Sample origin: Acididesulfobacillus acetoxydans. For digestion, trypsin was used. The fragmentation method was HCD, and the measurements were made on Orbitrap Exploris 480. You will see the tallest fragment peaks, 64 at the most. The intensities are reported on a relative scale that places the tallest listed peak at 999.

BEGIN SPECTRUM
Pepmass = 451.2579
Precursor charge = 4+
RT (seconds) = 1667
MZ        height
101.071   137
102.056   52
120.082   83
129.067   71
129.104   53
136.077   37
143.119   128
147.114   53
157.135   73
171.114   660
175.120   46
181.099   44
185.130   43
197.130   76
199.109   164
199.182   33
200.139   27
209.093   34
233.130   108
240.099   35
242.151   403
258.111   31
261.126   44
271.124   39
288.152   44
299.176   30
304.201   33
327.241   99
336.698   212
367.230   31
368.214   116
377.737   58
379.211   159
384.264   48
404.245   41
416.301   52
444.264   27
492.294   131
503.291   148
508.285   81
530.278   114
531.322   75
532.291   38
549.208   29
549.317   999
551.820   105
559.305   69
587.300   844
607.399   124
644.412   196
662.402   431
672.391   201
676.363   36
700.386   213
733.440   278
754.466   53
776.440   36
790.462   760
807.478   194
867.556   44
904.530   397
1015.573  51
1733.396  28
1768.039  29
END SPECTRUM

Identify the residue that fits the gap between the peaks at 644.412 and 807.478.
A residue mass of 163.063, that of tyrosine (Y), matches the observed gap of 163.066.

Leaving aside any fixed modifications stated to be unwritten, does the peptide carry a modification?
No modifications to list.

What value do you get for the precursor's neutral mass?
A neutral mass of 1801.002 Da follows from (m/z − 1.00728) × 4.

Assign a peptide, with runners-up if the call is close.
1. MRIEGIPTPYLDRLK, 0.99

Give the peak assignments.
{"102.056": "imm. E", "129.104": "y1-H2O", "136.077": "imm. Y", "147.114": "y1", "200.139": "y3-NH3²⁺", "271.124": "b2-NH3", "288.152": "b2", "368.214": "y9³⁺", "404.245": "y6²⁺", "416.301": "y3", "503.291": "y8²⁺", "530.278": "b4", "551.820": "y9²⁺", "559.305": "a5", "587.300": "b5", "644.412": "y5", "672.391": "a6", "700.386": "b6", "807.478": "y6", "904.530": "y7"}
Likely also present: GAEQVLFPHLIK (3+, m/z 451.26): b2 129.067, b3 258.111, y5 607.399, y6 754.466, y7 867.556